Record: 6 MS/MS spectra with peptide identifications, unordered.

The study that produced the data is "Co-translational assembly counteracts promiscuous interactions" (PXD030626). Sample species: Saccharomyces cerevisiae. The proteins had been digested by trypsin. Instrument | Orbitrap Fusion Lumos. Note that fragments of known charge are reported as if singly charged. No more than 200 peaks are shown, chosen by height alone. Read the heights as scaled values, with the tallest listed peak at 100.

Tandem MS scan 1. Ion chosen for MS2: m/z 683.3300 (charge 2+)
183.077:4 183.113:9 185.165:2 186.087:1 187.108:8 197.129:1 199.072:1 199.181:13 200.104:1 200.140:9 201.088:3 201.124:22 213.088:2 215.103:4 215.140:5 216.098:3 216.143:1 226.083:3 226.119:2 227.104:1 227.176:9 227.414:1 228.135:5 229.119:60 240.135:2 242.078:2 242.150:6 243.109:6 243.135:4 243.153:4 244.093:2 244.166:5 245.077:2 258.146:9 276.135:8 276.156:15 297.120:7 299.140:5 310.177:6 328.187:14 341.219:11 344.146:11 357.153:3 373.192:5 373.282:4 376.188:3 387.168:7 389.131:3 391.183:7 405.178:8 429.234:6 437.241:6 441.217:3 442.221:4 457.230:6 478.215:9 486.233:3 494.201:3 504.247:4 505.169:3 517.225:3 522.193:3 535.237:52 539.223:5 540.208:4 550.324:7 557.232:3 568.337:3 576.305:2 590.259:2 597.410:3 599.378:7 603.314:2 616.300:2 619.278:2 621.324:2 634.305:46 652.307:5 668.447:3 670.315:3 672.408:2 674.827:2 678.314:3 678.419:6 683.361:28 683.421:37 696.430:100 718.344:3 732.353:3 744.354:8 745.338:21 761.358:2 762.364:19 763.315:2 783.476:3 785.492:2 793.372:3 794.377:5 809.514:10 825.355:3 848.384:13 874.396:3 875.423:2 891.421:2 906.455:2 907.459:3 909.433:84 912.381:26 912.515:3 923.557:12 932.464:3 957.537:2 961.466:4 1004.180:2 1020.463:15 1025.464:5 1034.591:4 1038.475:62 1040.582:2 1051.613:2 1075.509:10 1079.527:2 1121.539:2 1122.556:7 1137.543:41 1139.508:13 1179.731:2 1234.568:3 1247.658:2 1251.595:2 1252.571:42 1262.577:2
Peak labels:
276.156 y2 +EK
391.183 y3 +D
478.215 y4 +S
535.237 y5 +G
634.305 y6 +V
762.364 y7 +Q
909.433 y8 +F
1038.475 y9 +E
1137.543 y10 +V
1252.571 y11 +D
229.119 b2 +ID
328.187 b3 +V
457.230 b4 +E
732.353 b6 +FQ
258.146 y2-H2O
517.225 y5-H2O
616.300 y6-H2O
744.354 y7-H2O
745.338 y7-NH3
891.421 y8-H2O
1020.463 y9-H2O
1234.568 y11-H2O
310.177 b3-H2O
201.124 a2
429.234 a4
187.108 int(DV-CO)
200.140 int(QV-CO)
215.103 int(DV)
228.135 int(QV)
245.077 int(DE)
276.135 int(FQ)
344.146 int(DVE)
376.188 int(VEF)
387.168 int(EFQ-H2O)
389.131 int(GSDE)
405.178 int(EFQ)
504.247 int(VEFQ)
Peptide candidates: {"IDVEFQVGSDEK": 0.99}
Explained intensity: 54%
Observed mass: 1364.645 Da
Order not shown by the fragments: E11-K12

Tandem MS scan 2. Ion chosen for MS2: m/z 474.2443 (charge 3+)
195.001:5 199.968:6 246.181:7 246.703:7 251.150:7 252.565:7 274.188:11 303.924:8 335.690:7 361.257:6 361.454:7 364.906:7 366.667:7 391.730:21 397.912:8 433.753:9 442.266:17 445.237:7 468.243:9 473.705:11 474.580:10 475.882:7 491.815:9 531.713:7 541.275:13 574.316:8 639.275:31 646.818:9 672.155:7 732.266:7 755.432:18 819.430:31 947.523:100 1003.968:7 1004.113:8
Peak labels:
541.275 y4
391.730 y6^2 +LK
574.316 y9^2 +HLD
639.275 b6
468.243 p-H2O^3
Peptide candidates: {"SGEHLDLKEQHK": 0.90}
Explained intensity: 19%
Observed mass: 1419.711 Da
Order not shown by the fragments: S1-E3, H4-D6, L7-K8, E9-K12

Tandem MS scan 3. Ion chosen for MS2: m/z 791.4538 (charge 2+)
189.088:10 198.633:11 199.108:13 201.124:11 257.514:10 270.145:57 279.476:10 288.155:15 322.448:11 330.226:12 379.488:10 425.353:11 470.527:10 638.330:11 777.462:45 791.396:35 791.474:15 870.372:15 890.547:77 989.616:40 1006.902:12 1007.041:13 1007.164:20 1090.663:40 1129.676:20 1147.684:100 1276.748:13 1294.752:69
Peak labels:
777.462 y6
890.547 y7 +L
989.616 y8 +V
1090.663 y9 +T
1147.684 y10 +G
1294.752 y11 +F
189.088 b2 +ST
288.155 b3 +V
1129.676 y10-H2O
1276.748 y11-H2O
270.145 b3-H2O
201.124 int(TV)
Peptide candidates: {"STVFGTVLNYVILR": 0.99}
Explained intensity: 69%
Observed mass: 1580.893 Da
Order not shown by the fragments: S1-T2, N9-R14

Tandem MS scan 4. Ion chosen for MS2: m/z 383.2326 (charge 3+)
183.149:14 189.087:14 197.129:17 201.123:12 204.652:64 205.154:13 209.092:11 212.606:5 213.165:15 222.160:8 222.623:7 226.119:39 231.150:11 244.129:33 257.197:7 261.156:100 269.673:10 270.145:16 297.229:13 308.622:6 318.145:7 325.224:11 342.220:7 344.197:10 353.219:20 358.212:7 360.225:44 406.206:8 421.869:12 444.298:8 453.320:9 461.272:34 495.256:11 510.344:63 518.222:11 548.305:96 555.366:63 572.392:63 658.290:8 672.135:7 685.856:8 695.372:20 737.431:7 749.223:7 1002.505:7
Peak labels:
261.156 y2 +NK
360.225 y3 +V
461.272 y4 +T
548.305 y5 +S
695.372 y6 +F
257.197 b2 +KK
453.320 b4 +PV
244.129 y2-NH3
222.623 y4-NH3^2
325.224 int(KPV)
344.197 int(PVF)
Peptide candidates: {"KKPVFSTVNK": 0.99}
Explained intensity: 38%
Observed mass: 1146.676 Da
Order not shown by the fragments: P3-V4, N9-K10

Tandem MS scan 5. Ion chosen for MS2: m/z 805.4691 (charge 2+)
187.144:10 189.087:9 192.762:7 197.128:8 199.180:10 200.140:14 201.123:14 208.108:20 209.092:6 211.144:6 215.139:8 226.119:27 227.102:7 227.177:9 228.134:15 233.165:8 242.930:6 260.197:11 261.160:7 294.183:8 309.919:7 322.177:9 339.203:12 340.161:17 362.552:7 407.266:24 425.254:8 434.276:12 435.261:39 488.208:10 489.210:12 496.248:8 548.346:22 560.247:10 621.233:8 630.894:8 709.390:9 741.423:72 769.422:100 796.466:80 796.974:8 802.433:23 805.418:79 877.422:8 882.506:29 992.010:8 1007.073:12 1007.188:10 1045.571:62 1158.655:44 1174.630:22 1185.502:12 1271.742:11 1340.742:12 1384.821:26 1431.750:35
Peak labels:
769.422 y7
882.506 y8 +I
1045.571 y9 +Y
1158.655 y10 +I
1271.742 y11 +I
1384.821 y12 +I
226.119 b2 +QP
339.203 b3 +I
208.108 b2-H2O
209.092 b2-NH3
322.177 b3-NH3
434.276 b4-H2O
435.261 b4-NH3
548.346 b5-NH3
796.466 p-H2O^2
199.180 int(II-CO)
211.144 int(PI)
227.177 int(II)
796.974 p-H2O^2 M+1
Peptide candidates: {"QPIIIYIPPTGELR": 0.90}
Explained intensity: 49%
Observed mass: 1608.924 Da
Order not shown by the fragments: Q1-P2, P8-R14

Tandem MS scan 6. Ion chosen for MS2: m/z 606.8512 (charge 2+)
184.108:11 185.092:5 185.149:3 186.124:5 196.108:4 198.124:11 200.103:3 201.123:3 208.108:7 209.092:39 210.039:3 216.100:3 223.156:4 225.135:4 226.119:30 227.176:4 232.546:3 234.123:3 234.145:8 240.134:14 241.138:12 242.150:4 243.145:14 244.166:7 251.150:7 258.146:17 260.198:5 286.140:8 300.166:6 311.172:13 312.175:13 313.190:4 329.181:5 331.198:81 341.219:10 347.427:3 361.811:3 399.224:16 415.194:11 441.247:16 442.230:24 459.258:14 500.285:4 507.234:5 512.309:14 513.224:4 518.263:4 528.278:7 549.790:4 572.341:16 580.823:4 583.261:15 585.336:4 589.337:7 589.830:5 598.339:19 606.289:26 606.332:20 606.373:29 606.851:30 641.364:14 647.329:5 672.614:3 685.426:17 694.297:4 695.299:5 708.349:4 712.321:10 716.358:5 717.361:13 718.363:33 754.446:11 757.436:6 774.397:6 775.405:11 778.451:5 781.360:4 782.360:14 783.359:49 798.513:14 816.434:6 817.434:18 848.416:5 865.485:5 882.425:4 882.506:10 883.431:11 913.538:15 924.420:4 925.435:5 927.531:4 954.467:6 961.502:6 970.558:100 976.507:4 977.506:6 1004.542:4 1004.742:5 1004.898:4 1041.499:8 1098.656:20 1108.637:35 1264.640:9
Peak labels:
234.145 y2 +SK
331.198 y3 +P
459.258 y4 +Q
572.341 y5 +I
685.426 y6 +L
798.513 y7 +I
913.538 y8 +D
970.558 y9 +G
1098.656 y10 +K
243.145 b2 +NK
300.166 b3 +G
415.194 b4 +D
528.278 b5 +I
641.364 b6 +L
754.446 b7 +I
882.506 b8 +Q
313.190 y3-H2O
441.247 y4-H2O
442.230 y4-NH3
225.135 b2-H2O
226.119 b2-NH3
865.485 b8-NH3
500.285 a5
598.339 p-NH3^2
606.851 p^2
185.092 int(PS)
186.124 int(KG)
227.176 int(IL)
242.150 int(IQ)
286.140 int(GDI)
399.224 int(GDIL)
Peptide candidates: {"NKGDILIQPSK": 0.99}
Explained intensity: 45%
Observed mass: 1211.688 Da
Order not shown by the fragments: S10-K11